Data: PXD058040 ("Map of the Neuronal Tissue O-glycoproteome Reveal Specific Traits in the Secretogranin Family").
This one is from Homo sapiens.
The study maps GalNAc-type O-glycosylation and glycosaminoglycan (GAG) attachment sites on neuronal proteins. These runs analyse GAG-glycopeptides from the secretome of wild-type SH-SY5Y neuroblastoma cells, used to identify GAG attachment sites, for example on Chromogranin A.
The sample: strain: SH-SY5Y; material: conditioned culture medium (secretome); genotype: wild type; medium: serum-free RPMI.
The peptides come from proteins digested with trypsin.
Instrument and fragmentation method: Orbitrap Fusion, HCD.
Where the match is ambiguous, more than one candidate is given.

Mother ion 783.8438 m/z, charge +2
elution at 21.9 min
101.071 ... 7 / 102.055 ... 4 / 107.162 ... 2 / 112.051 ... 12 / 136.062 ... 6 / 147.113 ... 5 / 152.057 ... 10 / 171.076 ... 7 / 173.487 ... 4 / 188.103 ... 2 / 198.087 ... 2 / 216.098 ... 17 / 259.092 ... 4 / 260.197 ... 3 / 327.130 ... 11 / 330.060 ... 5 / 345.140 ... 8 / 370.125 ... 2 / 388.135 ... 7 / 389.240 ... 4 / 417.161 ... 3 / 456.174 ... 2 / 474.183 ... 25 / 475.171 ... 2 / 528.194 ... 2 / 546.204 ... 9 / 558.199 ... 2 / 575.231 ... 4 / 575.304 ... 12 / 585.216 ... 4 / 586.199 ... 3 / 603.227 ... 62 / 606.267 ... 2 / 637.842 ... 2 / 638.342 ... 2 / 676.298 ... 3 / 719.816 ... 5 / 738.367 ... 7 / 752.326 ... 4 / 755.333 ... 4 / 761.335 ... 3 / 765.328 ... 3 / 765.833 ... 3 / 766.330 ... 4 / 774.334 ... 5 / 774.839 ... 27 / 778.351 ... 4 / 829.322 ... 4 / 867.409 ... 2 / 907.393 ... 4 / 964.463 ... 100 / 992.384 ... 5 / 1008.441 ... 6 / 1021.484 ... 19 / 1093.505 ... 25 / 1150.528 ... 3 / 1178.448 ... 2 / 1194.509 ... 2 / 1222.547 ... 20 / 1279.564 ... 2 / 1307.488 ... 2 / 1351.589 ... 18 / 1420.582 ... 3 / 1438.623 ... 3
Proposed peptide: [Carbamidomethyl]-ASEEEPEYGEEIK, 0.65; else something else, 0.35
Explained peaks:
| m/z | ion |
|---|---|
| 101.071 | a1 |
| 102.055 | imm. E |
| 147.113 | y1 |
| 188.103 | a2 |
| 198.087 | b2-H2O |
| 216.098 | b2 |
| 259.092 | int EE |
| 260.197 | y2 |
| 327.130 | b3-H2O |
| 345.140 | b3 |
| 370.125 | int EEE-H2O |
| 388.135 | int EEE |
| 389.240 | y3 |
| 456.174 | b4-H2O |
| 474.183 | b4 |
| 475.171 | int SEEE |
| 575.231 | a5 |
| 575.304 | y5 |
| 585.216 | b5-H2O |
| 603.227 | b5 |
| 676.298 | y11++ |
| 719.816 | y12++ |
| 738.367 | y6 |
| 774.839 | parent-H2O++ |
| 829.322 | b7 |
| 867.409 | y7 |
| 964.463 | y8 |
| 992.384 | b8 |
| 1093.505 | y9 |
| 1178.448 | b10 |
| 1222.547 | y10 |
| 1307.488 | b11 |
| 1351.589 | y11 |
| 1420.582 | b12 |
| 1438.623 | y12 |